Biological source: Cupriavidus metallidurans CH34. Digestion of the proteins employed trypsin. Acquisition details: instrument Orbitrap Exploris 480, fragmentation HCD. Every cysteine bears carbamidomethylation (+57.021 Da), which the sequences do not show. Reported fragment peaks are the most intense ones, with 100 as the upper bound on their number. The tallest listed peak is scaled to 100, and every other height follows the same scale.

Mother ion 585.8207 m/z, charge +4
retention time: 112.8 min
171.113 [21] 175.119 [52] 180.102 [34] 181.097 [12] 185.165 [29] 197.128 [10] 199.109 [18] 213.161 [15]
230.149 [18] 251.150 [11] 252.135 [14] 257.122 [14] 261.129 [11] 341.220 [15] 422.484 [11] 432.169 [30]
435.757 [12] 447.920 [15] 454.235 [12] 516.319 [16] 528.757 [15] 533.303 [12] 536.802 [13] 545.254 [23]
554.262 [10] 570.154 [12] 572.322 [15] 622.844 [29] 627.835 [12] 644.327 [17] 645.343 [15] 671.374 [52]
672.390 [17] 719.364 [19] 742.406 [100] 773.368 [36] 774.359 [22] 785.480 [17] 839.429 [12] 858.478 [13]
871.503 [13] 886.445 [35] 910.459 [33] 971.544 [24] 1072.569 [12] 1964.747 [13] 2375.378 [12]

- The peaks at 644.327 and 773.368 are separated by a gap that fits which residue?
  They sit 129.041 apart, and that matches glutamate (E) (residue mass 129.043).

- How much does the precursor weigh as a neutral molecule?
  It is 2339.254 Da, since (m/z − 1.00728) × 4 gives that value.

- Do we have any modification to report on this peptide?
  No, nothing to report.

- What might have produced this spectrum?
  YMHLVELIPTATTKPEILDR (firm, 99%)

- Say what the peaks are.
  171.113 -> int(PT-CO); 175.119 -> y(1)+; 181.097 -> int(PT-H2O); 185.165 -> int(LV-CO); 199.109 -> int(PT); 213.161 -> int(LV); 230.149 -> int(TK); 251.150 -> int(HL); 432.169 -> b(3)+; 435.757 -> y(7)++; 447.920 -> y(12)+++; 516.319 -> y(4)+; 536.802 -> y(9)++; 545.254 -> b(4)+; 572.322 -> y(10)++; 622.844 -> y(11)++; 644.327 -> b(5)+; 671.374 -> y(12)++; 742.406 -> y(6)+; 773.368 -> b(6)+; 886.445 -> b(7)+; 971.544 -> y(8)+

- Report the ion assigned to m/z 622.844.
  The peak at m/z 622.844 is the ion y(11)++, which here means the last 11 residues (TATTKPEILDR), charge 2+.

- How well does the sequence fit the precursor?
  -0.9 ppm, based on a calculated m/z of 585.8213.